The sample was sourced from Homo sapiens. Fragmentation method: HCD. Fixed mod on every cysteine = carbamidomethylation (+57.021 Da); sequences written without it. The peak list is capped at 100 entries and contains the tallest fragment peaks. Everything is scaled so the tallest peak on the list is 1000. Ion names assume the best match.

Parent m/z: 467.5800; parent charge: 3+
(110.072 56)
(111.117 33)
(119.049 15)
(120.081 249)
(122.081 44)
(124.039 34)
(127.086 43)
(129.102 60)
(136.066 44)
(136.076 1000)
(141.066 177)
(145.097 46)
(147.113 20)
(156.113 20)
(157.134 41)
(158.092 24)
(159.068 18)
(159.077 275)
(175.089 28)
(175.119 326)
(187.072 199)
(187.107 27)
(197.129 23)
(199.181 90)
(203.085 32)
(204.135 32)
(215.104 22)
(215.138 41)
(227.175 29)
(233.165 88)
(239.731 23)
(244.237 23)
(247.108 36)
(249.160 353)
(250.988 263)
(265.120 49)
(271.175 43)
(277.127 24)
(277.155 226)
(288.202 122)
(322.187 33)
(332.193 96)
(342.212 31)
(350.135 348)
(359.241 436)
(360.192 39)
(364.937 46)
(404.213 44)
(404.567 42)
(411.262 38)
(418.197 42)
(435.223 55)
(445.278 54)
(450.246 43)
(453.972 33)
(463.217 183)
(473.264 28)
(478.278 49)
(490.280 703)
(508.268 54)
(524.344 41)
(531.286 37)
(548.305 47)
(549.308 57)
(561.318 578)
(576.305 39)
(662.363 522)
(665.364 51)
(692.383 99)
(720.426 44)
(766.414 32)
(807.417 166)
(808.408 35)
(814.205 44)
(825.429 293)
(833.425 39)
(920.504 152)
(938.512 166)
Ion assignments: Imm-Y at 136.076 | y1-NH3 at 158.092 | a2 at 159.077 | internal AM-CO at 175.089 | y1 at 175.119 | b2 at 187.072 | internal II-CO at 199.181 | internal AM at 203.085 | internal II at 227.175 | internal YT-H2O at 247.108 | internal YI-CO at 249.160 | internal YT at 265.120 | y2-NH3 at 271.175 | internal YI at 277.155 | y2 at 288.202 | y3-NH3 at 342.212 | b3 at 350.135 | y3 at 359.241 | y7-H2O 2+ at 404.213 | a4 at 435.223 | b4 at 463.217 | y4 at 490.280 | a5 at 548.305 | y5 at 561.318 | b5 at 576.305 | y6 at 662.363 | y7-H2O at 807.417 | y7-NH3 at 808.408 | y7 at 825.429 | y8-H2O at 920.504 | y8 at 938.512
Peptide: GEYIIYTAMALR
Reliability: almost certain
PTMs: none; Formula: C64H101N15O18S; Theoretical neutral mass: 1399.7170 Da; Precursor error: +0.9 ppm; Bond coverage: 10 of 11; Protein match: Coatomer subunit beta' (COPB2, P35606); Residues: 373-384